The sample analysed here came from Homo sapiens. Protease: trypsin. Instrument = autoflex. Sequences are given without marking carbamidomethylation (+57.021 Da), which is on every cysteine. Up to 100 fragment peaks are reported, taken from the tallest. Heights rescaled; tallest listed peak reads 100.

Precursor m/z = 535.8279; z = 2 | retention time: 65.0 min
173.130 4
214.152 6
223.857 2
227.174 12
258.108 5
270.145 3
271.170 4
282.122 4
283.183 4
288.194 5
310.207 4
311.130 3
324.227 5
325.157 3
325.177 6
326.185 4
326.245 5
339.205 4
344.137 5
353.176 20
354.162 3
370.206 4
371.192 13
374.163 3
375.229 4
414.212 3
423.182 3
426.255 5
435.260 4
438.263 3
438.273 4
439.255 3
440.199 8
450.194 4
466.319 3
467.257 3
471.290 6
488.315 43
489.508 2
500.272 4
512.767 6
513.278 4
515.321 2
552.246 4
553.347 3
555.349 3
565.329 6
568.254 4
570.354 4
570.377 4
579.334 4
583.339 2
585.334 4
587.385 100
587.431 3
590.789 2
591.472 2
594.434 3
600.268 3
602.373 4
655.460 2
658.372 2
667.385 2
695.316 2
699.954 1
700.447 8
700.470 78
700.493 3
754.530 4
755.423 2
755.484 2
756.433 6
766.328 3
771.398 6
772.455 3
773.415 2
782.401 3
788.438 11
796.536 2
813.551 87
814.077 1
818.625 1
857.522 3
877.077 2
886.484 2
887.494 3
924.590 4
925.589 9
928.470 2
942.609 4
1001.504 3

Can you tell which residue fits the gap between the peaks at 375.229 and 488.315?
Observed 113.086, residue mass 113.084, matched to leucine or isoleucine (L/I).

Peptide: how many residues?
Residue count: 9.

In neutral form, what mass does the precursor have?
M = (m/z − 1.00728) × 2 = 1069.641 Da.

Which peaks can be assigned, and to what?
227.174 -> int. LL; 258.108 -> b2; 271.170 -> y2-NH3; 326.245 -> int. LLV; 353.176 -> b3-H2O; 354.162 -> b3-NH3; 371.192 -> b3; 375.229 -> y3; 467.257 -> b4-NH3; 471.290 -> y4-NH3; 488.315 -> y4; 555.349 -> a5; 565.329 -> b5-H2O; 570.354 -> y5-NH3; 583.339 -> b5; 587.385 -> y5; 700.470 -> y6; 796.536 -> y7-NH3; 813.551 -> y7; 924.590 -> y8-NH3

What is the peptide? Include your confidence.
EQLLVLSLR - almost certain

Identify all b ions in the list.
b2, b3 and b5.

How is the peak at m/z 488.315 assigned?
The signal at m/z 488.315 is annotated y4: the last 4 residues (LSLR), charge 1+.

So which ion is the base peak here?
The identity of the m/z 587.385 peak is y5: the last 5 residues (VLSLR), charge 1+.

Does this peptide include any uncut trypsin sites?
No site was missed.